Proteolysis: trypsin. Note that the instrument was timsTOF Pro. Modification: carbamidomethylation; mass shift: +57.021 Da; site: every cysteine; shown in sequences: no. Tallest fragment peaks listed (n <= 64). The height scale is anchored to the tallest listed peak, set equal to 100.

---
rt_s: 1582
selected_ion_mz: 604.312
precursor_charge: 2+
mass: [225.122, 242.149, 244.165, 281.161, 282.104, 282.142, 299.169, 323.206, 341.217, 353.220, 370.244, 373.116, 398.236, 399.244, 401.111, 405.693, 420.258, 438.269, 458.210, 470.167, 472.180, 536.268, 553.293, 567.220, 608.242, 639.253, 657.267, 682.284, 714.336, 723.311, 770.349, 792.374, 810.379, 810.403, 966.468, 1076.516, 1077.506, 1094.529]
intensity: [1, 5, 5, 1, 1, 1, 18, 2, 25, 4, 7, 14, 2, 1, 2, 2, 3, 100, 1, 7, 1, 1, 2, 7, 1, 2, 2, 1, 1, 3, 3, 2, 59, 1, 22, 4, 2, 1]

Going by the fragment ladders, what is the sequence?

The precursor, m/z 604.312 with charge state 2+, has neutral mass 1206.609 Da.

y series | from C-terminus | start H2O + H+ (19.018):
y2 244.165: +225.147 = perhaps K + P (order unknown)
y3 341.217: +97.052 = P
y4 438.269: +97.052 = P
y5 553.293: +115.024 = D
y7 810.379: +257.086 = perhaps C(+57.02) + P, or E + Q (order unknown)
y? 966.468: +156.089 = perhaps R, or G + V (order unknown)
y? 1094.529: +128.061 = Q
The last y ion falls 113.09 short of MH+, which corresponds to L/I

In the b series, reading runs from the N-terminus and begins at a proton (1.007):
b2 242.149: +241.142 = perhaps L/I + Q (order unknown)
b3 299.169: +57.020 = G
b4 398.236: +99.067 = V
b? 770.349: +372.113 = a gap that this step does not resolve

What the steps support is LQGV[257.086]DPP[225.147]; they leave the rest open. I and L are not distinguished.

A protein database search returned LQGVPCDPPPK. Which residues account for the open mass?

PC(cam) weighs 257.083, for the gap of 257.086.
PK weighs 225.148, for the gap of 225.147.
Whole peptide: calculated 1206.607 Da, measured 1206.609.

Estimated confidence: 0.99
Assignments: 225.122 b2-NH3 | 242.149 b2 | 244.165 y2 | 281.161 b3-H2O | 282.142 b3-NH3 | 299.169 b3 | 323.206 y3-H2O | 341.217 y3 | 370.244 a4 | 373.116 internal-PCD | 398.236 b4 | 405.693 y7²⁺ | 420.258 y4-H2O | 438.269 y4 | 470.167 internal-PCDP | 536.268 y5-NH3 | 553.293 y5 | 567.220 internal-PCDPP | 770.349 b7 | 792.374 y7-H2O | 810.379 y7 | 966.468 y9 | 1076.516 y10-H2O | 1077.506 y10-NH3 | 1094.529 y10